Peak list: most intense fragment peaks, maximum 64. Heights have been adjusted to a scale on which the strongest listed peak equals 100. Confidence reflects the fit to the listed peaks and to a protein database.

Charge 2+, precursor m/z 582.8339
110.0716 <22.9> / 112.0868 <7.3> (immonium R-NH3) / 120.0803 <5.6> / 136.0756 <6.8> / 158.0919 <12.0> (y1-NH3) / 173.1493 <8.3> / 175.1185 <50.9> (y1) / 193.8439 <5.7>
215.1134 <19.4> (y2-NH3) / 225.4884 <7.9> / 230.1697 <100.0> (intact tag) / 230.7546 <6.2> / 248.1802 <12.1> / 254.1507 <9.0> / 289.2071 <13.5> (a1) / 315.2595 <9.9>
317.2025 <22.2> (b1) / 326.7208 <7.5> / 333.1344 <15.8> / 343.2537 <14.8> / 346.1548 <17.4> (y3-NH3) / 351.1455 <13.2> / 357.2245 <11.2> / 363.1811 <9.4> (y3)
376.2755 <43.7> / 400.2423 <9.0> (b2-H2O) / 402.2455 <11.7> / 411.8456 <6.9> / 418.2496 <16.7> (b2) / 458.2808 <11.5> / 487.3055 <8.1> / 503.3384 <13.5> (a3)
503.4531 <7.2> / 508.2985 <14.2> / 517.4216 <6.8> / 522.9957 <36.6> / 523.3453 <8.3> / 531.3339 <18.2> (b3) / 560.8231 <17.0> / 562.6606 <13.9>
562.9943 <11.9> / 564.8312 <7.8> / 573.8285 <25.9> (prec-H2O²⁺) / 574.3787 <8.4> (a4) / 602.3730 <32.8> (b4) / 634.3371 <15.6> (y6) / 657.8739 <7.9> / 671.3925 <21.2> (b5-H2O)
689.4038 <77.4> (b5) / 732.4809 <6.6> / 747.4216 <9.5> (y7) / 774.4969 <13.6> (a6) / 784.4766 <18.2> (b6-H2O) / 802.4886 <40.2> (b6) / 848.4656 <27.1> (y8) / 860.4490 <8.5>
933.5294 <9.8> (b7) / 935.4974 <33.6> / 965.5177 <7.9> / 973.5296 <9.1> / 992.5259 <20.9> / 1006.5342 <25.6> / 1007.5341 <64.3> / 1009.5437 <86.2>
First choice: [+229.1629]-STIASLMGR
Conf.: very strong, 99%
Modified residues: a TMT 6/10/11-plex tag on the N-terminus | Chemical formula: C46[13C]4H90N13[15N]O15S | Theoretical neutral mass: 1163.6535 Da | Share of listed intensity explained: 49% | Bonds covered: 8 of 8 | Species: Canis lupus

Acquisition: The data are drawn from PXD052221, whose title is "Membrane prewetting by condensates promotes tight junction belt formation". Material from Canis lupus familiaris was analysed. Time-resolved APEX2 proximity proteomics of ZO-1 in MDCK-II cells after a calcium switch, to follow how tight junction composition changes during belt assembly. Samples are compared with the calcium-depleted state (time zero) using TMT10plex labelling. APEX2 biotin-phenol labelling, SP3 digestion with trypsin, TMT10plex labelling, high-pH fractionation into 6 fractions, nanoLC on Orbitrap Fusion Lumos, data-dependent acquisition. Experimental condition: strain: MDCK-II. The enzyme used for digestion was trypsin. MS instrument: Orbitrap Fusion Lumos.